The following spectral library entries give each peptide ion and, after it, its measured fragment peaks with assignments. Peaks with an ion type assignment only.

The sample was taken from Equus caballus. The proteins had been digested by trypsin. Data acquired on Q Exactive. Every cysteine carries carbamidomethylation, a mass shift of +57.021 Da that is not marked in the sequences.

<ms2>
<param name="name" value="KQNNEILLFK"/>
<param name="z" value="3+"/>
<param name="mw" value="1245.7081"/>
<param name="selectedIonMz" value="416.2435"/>
<mzs>130.0865 147.1129 239.1509 240.1350 257.1609 276.1709 294.1814 358.1356 371.2053 407.2651 468.2201 485.2482 520.3497 596.2787 597.2645 614.2902 633.4346</mzs>
<intensities>381 692 85 84 96 144 999 73 81 343 286 148 454 69 178 253 86</intensities>
<ann>"y1-NH3" "y1" "b2-H2O" "b2-NH3" "b2" "y2-H2O" "y2" "int NNE" "b3" "y3" "b4-NH3" "b4" "y4" "b5-H2O" "b5-NH3" "b5" "y5"</ann>
</ms2>
Confidence: very high